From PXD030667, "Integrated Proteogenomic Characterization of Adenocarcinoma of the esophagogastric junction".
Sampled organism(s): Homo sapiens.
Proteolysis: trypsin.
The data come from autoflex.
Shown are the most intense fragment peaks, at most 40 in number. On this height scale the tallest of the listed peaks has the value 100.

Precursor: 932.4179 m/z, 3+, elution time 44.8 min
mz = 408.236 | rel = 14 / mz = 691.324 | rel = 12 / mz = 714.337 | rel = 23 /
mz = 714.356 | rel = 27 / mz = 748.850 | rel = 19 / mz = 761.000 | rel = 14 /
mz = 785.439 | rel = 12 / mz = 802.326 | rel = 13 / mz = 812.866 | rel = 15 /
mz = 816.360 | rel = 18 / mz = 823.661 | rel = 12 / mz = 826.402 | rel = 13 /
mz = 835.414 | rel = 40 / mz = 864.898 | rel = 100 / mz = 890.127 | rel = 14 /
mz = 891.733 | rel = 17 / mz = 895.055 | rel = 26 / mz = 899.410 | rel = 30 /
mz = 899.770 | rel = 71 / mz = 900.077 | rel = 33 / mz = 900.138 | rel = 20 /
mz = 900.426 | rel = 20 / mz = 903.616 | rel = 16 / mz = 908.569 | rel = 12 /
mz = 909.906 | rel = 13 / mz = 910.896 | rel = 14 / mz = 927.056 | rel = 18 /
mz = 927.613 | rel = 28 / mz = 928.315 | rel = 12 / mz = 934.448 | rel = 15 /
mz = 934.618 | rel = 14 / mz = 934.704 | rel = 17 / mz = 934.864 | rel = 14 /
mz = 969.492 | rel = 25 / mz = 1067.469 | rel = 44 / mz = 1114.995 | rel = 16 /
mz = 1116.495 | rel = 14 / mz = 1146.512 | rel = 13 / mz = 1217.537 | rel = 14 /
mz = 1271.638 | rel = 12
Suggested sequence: IS(+79.97)ESVLRDSPPPHEDYEDEVFVR (confidence 20%); alternatively ISES(+79.97)VLRDSPPPHEDYEDEVFVR (confidence 20%); alternatively ISESVLRDS(+79.97)PPPHEDYEDEVFVR (confidence 20%); alternatively anything else (confidence 40%)
Localization is not certain.
Peak annotations under the best match:
812.87 b14++
816.36 y13++
864.90 y14++
899.41 y15-H2O++
899.77 precursor-H3PO4+++
969.49 b9-H3PO4
1067.47 b9
1146.51 b10-H2O